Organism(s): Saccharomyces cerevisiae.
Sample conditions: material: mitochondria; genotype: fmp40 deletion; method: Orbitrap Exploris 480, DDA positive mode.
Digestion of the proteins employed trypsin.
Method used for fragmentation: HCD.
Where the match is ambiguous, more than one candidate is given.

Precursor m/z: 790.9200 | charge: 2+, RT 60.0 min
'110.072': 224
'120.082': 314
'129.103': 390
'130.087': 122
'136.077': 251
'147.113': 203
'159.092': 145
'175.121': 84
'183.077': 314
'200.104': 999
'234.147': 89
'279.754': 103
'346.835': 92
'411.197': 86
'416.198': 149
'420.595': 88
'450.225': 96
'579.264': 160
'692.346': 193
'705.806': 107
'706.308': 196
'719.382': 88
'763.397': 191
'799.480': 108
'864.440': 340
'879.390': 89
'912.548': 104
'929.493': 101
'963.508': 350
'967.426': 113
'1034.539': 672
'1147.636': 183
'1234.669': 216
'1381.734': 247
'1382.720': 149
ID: AQFSIAVTALESESK
Reliability: high, 99%
Molecular formula: C69H113N17O25 | Calculated mass: 1579.8094 Da | Intensity explained: 71% | Observed mass: 1579.825 Da | Peptide ends: one end was not made by the enzyme | Residues whose order the peaks leave open: A1-Q2, S12-E13
Peak identities: immonium F 120.08, y1-H2O 129.10, y1-NH3 130.09, y1 147.11, b2-NH3 183.08, b2 200.10, y2 234.15, b4-H2O 416.20, y4 450.23, y5 579.26, y6 692.35, y7 763.40, y8 864.44, y9 963.51, y10 1034.54, y11 1147.64, y12 1234.67, y13 1381.73